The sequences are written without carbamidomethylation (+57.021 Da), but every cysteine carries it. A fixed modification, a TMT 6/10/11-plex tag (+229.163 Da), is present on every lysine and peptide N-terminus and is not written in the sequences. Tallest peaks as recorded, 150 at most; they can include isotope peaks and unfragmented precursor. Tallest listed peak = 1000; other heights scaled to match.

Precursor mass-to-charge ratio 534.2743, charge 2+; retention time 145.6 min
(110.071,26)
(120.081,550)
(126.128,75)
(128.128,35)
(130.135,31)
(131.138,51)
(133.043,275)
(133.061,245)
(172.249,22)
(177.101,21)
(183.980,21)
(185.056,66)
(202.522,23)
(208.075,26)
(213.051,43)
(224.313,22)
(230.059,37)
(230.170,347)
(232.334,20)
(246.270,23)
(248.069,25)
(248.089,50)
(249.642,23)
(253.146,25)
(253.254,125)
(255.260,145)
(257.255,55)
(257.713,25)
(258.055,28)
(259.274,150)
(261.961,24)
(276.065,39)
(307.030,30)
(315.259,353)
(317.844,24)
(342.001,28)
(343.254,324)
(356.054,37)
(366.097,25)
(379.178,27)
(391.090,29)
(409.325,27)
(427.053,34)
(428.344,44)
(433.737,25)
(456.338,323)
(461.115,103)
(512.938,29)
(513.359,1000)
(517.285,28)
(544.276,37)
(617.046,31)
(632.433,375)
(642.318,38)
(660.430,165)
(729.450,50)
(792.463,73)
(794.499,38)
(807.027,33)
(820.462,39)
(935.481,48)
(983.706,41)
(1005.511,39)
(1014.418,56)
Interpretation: ILGFCDN (probable, 95%)
Mods: only the fixed ones; Calculated monoisotopic mass: 1066.5320 Da; Matched intensity: 72%; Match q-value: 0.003; Protein: Saposin (MGAL_10B011361, A0A8B6D0W8); Taxon: Mytilus galloprovincialis; Termini: one end was not made by the enzyme
Peak assignments: {"513.36": "b3", "120.08": "imm F", "632.43": "a4", "315.26": "a1", "230.17": "cleaved tag", "343.25": "b1", "456.34": "b2", "133.04": "imm C(cam)", "133.06": "y1", "660.43": "b4", "126.13": "tag reporter", "792.46": "a5", "131.14": "tag reporter", "248.09": "y2", "935.48": "b6", "428.34": "a2", "276.07": "int CD", "820.46": "b5", "128.13": "tag reporter", "130.14": "tag reporter", "391.09": "y3-NH3", "248.07": "int CD-CO"}

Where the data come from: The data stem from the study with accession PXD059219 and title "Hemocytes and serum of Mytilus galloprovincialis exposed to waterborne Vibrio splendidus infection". The sample is from Mytilus galloprovincialis. Sample details: run type: fraction series; material: hemocytes; tmt mix: 5 control and 5 Vibrio splendidus infected pools; fraction: high pH fraction 5. Digestion: trypsin. Mass spectrometer: LTQ Orbitrap Elite.